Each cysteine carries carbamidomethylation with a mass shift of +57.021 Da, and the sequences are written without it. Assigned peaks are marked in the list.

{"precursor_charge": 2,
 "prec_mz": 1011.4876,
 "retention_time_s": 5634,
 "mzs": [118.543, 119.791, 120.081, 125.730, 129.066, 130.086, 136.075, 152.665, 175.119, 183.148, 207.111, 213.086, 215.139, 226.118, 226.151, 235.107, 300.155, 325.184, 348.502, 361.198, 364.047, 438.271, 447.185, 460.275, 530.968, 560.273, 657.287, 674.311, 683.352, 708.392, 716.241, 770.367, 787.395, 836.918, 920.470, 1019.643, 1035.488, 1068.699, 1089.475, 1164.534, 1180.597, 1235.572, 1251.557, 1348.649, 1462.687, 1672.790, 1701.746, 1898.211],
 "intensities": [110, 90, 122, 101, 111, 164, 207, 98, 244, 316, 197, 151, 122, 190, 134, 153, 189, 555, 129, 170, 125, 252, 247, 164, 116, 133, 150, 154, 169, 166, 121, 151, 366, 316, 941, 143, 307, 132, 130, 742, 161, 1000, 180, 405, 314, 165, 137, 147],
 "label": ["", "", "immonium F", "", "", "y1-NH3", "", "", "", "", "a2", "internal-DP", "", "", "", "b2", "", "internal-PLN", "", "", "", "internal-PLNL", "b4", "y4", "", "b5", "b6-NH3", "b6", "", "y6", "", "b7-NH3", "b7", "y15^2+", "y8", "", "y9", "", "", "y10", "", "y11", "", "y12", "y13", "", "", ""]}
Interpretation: SFDPLNLAEDPDTFAELK 99%
Modified residues: none
Precursor error: -1.1 ppm
Explained intensity: 64%
Backbone bonds with an ion: 11 of 17
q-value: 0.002
Precursor neutral mass: 2020.961 Da
Cleavage: one end was not made by the enzyme

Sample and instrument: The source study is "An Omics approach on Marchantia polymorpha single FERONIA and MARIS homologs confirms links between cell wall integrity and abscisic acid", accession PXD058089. The sample was taken from Marchantia polymorpha. The sample: run type: fraction series; material: thallus with rhizoids; pooled conditions: Tak-1, Tak-2, Mpfer-1, Mpmri-1; extract: strong cation exchange fractionation; fraction: SCX fraction 6. Proteins were digested with trypsin. Instrument: Q Exactive Plus, HCD.